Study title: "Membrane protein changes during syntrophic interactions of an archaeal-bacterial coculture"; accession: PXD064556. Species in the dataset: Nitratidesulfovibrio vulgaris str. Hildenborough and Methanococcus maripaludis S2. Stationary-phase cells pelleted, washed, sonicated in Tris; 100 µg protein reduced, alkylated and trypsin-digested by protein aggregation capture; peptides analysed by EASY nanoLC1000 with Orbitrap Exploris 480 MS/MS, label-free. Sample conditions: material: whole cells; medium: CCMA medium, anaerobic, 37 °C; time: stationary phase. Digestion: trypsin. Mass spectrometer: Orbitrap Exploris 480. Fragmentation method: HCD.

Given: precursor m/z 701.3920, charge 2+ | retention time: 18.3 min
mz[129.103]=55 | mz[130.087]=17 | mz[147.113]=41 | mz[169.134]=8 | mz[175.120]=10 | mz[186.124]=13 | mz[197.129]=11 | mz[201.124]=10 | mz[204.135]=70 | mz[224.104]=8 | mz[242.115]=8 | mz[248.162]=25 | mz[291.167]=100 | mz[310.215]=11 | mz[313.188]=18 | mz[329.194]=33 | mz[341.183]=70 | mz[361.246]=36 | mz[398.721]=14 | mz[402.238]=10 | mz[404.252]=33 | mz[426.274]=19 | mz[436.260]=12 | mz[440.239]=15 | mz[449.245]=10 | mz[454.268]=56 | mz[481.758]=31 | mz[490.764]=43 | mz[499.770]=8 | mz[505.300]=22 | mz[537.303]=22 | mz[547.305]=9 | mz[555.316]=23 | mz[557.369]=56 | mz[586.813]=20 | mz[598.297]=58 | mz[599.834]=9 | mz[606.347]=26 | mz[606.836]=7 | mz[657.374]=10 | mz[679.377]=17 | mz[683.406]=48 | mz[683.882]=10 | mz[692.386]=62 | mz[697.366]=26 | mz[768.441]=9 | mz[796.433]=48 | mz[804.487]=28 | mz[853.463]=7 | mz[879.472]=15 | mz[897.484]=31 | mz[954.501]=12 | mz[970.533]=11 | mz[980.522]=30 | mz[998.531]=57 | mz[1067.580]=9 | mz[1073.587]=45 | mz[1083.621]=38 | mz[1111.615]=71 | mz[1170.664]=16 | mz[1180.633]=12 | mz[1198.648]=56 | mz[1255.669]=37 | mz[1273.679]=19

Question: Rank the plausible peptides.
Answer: ATRPGDVVTTLSGK
Confidence: confident, 99%

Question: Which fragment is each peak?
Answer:
- 129.103: y1-18
- 130.087: y1-17
- 147.113: y1
- 186.124: y2-18
- 201.124: internal-VT
- 204.135: y2
- 291.167: y3
- 329.194: b3
- 398.721: b8^2
- 404.252: y4
- 440.239: b9-18^2
- 449.245: b9^2
- 490.764: b10-18^2
- 499.770: b10^2
- 505.300: y5
- 537.303: y11^2
- 547.305: b11-18^2
- 598.297: b6
- 606.347: y6
- 606.836: y12-17^2
- 692.386: parent-18^2
- 697.366: b7
- 768.441: a8
- 796.433: b8
- 804.487: y8
- 879.472: b9-18
- 897.484: b9
- 970.533: a10
- 980.522: b10-18
- 998.531: b10
- 1073.587: y11
- 1083.621: a11
- 1111.615: b11
- 1180.633: b12-18
- 1198.648: b12
- 1255.669: b13

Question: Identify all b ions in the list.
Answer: b3, b6, b7, b8, b9, b10, b11, b12 and b13.

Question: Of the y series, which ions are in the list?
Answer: y1, y2, y3, y4, y5, y6, y8 and y11.

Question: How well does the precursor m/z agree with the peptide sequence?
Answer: Theory gives m/z 701.3884; the error is then +5.1 ppm.

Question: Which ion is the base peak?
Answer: Identity of m/z 291.167: y3 - the last 3 residues (SGK), charge 1+.